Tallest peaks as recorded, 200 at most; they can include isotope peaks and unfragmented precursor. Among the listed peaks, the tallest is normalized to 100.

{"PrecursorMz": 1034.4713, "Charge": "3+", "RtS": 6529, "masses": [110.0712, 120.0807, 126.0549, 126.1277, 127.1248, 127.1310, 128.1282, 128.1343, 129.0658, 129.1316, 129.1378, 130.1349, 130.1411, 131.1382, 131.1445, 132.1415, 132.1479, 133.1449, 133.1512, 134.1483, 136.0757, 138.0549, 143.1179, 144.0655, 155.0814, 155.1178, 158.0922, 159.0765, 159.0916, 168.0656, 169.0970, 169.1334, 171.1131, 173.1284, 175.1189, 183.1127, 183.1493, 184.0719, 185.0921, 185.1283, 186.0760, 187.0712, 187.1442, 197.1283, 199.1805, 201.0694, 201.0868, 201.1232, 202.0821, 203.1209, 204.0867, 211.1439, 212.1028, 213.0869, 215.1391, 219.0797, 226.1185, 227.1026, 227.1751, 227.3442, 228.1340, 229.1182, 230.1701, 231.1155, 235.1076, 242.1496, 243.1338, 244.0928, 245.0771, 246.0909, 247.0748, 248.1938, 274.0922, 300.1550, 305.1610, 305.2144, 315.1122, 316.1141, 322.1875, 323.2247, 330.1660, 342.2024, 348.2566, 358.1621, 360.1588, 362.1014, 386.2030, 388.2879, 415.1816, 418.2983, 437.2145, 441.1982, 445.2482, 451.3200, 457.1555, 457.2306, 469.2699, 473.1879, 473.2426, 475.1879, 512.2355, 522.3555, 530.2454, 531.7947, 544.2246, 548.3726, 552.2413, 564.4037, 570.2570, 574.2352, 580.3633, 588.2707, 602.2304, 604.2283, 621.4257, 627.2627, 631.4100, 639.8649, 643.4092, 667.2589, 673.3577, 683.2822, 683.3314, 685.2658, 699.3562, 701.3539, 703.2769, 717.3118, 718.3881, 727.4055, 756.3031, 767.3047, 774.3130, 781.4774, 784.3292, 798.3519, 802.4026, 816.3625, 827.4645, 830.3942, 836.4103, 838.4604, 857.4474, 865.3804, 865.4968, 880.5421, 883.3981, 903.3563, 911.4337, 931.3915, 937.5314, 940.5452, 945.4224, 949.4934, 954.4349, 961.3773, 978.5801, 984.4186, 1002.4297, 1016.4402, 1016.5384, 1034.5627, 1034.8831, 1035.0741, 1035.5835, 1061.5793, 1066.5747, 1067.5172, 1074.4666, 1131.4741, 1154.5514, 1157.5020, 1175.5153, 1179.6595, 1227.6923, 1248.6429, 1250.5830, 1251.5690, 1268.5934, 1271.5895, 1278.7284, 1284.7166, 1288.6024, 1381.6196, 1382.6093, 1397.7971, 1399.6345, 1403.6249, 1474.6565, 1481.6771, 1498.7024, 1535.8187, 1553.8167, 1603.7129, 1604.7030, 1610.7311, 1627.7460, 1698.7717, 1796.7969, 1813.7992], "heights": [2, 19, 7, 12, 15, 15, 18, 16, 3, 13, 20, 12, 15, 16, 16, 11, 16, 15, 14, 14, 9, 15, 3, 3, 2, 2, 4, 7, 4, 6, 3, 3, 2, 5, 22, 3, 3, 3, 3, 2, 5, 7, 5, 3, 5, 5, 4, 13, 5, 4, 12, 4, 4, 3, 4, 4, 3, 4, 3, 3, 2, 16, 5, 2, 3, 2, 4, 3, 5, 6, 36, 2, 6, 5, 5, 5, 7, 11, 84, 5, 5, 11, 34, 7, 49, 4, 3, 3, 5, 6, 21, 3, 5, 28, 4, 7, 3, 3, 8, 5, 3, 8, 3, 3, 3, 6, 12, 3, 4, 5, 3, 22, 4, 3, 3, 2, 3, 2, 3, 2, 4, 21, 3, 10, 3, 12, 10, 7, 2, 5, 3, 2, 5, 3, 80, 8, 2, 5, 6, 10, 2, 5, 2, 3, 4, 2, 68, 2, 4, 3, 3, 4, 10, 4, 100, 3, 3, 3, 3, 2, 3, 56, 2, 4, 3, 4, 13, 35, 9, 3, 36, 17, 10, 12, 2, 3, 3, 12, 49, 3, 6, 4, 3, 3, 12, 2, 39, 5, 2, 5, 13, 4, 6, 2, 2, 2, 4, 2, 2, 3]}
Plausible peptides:
1. MDLIDLEDETIDAEVMNSLAVTMDDFR: very strong, 99%
PTMs: none | Monoisotopic mass: 3100.3927 Da | Error: -0.2 ppm | Bond coverage: 25 of 26 | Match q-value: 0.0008 | Protein: Transitional endoplasmic reticulum ATPase (Vcp, P46462) | Residues: 427-453 | Neutral mass: 3100.392 Da
Assigned peaks: [(954.43, "y8"), (322.19, "y2"), (784.33, "y6"), (883.40, "y7"), (1268.59, "y11"), (360.16, "b3"), (1399.63, "y12"), (1154.55, "y10"), (247.07, "b2"), (1067.52, "y9"), (588.27, "b5"), (175.12, "y1"), (683.28, "y5"), (437.21, "y3"), (129.14, "tag reporter"), (120.08, "imm F"), (128.13, "tag reporter"), (1157.50, "b10-H2O"), (132.15, "tag reporter"), (131.14, "tag reporter"), (229.12, "DL internal"), (128.13, "tag reporter"), (131.14, "tag reporter"), (127.13, "tag reporter"), (133.14, "tag reporter"), (127.12, "tag reporter"), (130.14, "tag reporter"), (134.15, "tag reporter"), (133.15, "tag reporter"), (129.13, "tag reporter"), (1498.70, "y13"), (201.12, "SL internal"), (1251.57, "y11-NH3"), (1382.61, "y12-NH3"), (126.13, "tag reporter"), (701.35, "b6"), (130.13, "tag reporter"), (552.24, "y4"), (316.11, "DAE internal"), (132.14, "tag reporter"), (342.20, "DLI internal"), (1175.52, "b10"), (830.39, "b7"), (945.42, "b8"), (1074.47, "b9"), (473.24, "b4"), (457.23, "DLID internal"), (159.08, "DA-CO internal"), (358.16, "DLE internal"), (187.07, "DA internal"), (246.09, "MN internal"), (1481.68, "y13-NH3"), (330.17, "TID internal"), (202.08, "NS internal"), (415.18, "DAEV internal"), (199.18, "LI-CO internal"), (445.25, "a4"), (305.16, "y2-NH3"), (187.14, "TI-CO internal"), (245.08, "ED internal"), (300.16, "IDA internal"), (1403.62, "b12"), (173.13, "SL-CO internal"), (1627.75, "y14"), (215.14, "TI internal"), (673.36, "a6"), (201.09, "AE internal"), (219.08, "a2"), (243.13, "LE internal"), (362.10, "MDD internal"), (570.26, "b5-H2O"), (158.09, "y1-NH3"), (203.12, "VM-CO internal"), (227.18, "LI internal"), (1288.60, "b11"), (197.13, "TI-H2O internal"), (183.11, "SL-H2O internal"), (1250.58, "y11-H2O"), (473.19, "DLED internal"), (1813.80, "y16"), (1381.62, "y12-H2O"), (865.38, "y7-H2O"), (386.20, "NSLA internal"), (143.12, "AV-CO internal"), (184.07, "NS-H2O internal"), (231.12, "VM internal"), (1796.80, "y16-NH3"), (1604.70, "b14 13C"), (1474.66, "b13"), (1610.73, "y14-NH3"), (1603.71, "b14"), (171.11, "AV internal"), (1698.77, "y15"), (767.30, "y6-NH3"), (185.13, "LA internal"), (802.40, "a7")]

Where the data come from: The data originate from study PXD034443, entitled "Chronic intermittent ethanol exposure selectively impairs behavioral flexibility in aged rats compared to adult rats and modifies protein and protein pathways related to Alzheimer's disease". Source organism: Rattus norvegicus. The sample: material: hippocampus; time: young adult (8 weeks old at start); tmt mix: ethanol gavage and water gavage rats; fraction: 9. The digesting enzyme was trypsin. Spectrometer: Q Exactive HF.